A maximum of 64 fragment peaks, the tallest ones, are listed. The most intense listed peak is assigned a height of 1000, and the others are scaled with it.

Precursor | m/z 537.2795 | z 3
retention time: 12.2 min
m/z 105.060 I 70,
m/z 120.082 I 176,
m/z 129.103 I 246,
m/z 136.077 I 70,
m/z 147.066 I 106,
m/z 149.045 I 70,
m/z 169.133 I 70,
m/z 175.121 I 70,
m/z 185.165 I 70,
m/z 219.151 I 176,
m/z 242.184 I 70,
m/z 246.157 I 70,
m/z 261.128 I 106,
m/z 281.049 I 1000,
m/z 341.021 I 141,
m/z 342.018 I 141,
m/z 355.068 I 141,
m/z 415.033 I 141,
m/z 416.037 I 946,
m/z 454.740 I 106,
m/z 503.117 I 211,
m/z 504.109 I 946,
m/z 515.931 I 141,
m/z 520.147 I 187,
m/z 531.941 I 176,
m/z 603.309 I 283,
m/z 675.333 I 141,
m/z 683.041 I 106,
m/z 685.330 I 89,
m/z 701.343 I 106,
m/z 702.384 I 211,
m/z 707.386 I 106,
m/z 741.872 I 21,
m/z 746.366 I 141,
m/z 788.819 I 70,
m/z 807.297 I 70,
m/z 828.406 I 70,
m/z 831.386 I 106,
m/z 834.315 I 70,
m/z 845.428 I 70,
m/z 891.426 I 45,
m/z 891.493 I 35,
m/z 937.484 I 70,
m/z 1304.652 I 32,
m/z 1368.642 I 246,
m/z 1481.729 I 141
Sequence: KISDGAAQHVIDEAR
Confidence: probable, 90%
PTMs: none
Precursor error: -3.3 ppm
Backbone bonds with an ion: 6 of 14
Neutral mass: 1608.817 Da
Order taken from the database: S3-H9, I11-E13
Peak annotations: 175.12 [y1] | 242.18 [b2] | 246.16 [y2] | 454.74 [b9++] | 603.31 [y5] | 702.38 [y6] | 891.43 [b9-NH3] | 1368.64 [y13] | 1481.73 [y14]

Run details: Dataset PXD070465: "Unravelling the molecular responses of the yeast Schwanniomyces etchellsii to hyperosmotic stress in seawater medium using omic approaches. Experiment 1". Sample conditions: organism: Schwanniomyces etchellsii; strain: CECT 11406; material: yeast cells. The enzyme used for digestion was trypsin. The instrument used was TripleTOF 6600+.